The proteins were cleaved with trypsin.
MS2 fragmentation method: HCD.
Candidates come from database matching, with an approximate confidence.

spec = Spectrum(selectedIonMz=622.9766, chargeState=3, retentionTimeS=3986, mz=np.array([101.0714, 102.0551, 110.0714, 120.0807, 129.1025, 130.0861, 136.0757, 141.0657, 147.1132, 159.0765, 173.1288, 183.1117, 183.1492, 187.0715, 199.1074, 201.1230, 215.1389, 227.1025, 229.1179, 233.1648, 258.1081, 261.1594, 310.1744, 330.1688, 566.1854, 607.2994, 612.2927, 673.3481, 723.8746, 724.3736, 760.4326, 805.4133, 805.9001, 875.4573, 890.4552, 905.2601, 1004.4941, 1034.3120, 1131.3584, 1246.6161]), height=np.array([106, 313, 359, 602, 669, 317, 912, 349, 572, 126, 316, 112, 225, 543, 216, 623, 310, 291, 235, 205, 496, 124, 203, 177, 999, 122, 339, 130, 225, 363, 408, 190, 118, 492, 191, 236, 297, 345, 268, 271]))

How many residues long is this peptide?
Residue count: 17.

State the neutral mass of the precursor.
1865.908 Da. Working: subtract the proton mass 1.00728 from the m/z, then multiply by 3.

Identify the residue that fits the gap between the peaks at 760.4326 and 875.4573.
The distance between the peaks is 115.0247, which fits the residue mass of asparagine (N) with deamidation, 115.0269.

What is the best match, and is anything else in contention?
ADAYTVELEN[Deamidated]AESRVAK, 99%

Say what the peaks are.
ion	m/z
y1	147.1132
y7	760.4326
y8	875.4573
y9	1004.4941
y11	1246.6161
y12 2+	673.3481
y13 2+	723.8746
y14 2+	805.4133
b2	187.0715
b3	258.1081
y1-H2O	129.1025
y1-NH3	130.0861
y2-NH3	201.1230
a2	159.0765
internal-VE	229.1179
E immonium	102.0551
Y immonium	136.0757
y13 2+ iso1	724.3736

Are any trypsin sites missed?
Missed sites: 1, after R14.

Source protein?
Nesprin-2 (SYNE2, Q8WXH0), residues 4675 to 4691.

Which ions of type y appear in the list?
y1, y7, y8, y9, y11, y12, y13 and y14.

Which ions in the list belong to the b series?
b2 and b3.